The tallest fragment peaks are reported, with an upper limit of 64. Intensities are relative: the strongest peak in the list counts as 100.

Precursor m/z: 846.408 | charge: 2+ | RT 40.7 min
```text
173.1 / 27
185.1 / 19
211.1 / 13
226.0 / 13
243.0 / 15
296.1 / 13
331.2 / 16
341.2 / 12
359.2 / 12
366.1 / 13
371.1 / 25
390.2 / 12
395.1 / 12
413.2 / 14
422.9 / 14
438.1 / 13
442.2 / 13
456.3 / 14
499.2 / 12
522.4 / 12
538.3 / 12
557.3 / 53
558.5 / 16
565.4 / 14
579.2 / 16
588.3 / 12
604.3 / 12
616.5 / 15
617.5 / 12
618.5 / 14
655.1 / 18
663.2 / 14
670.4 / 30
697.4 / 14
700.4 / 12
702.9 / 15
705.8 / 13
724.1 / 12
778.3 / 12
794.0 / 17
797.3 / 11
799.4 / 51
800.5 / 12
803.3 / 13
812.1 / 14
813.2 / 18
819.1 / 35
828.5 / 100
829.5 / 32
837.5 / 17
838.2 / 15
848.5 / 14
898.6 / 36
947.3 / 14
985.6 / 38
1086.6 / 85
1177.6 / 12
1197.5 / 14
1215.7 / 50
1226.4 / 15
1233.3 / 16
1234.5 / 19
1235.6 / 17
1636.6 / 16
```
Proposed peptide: FSNQETSVEIGESVR(+10) [confident, 99%]
Modifications: a heavy SILAC label on R15
Formula: C64[13C]6H112N16[15N]4O28
Monoisotopic mass: 1690.8038 Da
Explained intensity: 35%
Bonds covered: 9 of 14
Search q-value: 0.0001
From protein: Ribose-phosphate pyrophosphokinase 2 (PRPS2, P11908)
Position in protein: 35-49
Peak labels: y10 (1086.6), y5 (557.3), y7 (799.4), y11 (1215.7), y9 (985.6), y8 (898.6), y6 (670.4), y3 (371.1), y1 (185.1), precursor-H2O++ (837.5), y5 M+1 (558.5), b3-H2O (331.2), y7 M+1 (800.5), b5-H2O (588.3)

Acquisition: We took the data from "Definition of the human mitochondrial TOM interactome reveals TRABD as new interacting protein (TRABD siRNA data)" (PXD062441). Organism: Homo sapiens. Sample conditions: strain: HEK293 Flp-In T-REx; material: whole cell lysate; medium: SILAC DMEM high glucose with 10% dialyzed FBS; time: 72 h after siRNA transfection; silac mix: TRABD siRNA versus non-targeting siRNA. The proteins underwent trypsin digestion. Instrument and fragmentation method: Orbitrap Ascend, HCD. The fragment scans are low resolution (about ±0.5 m/z).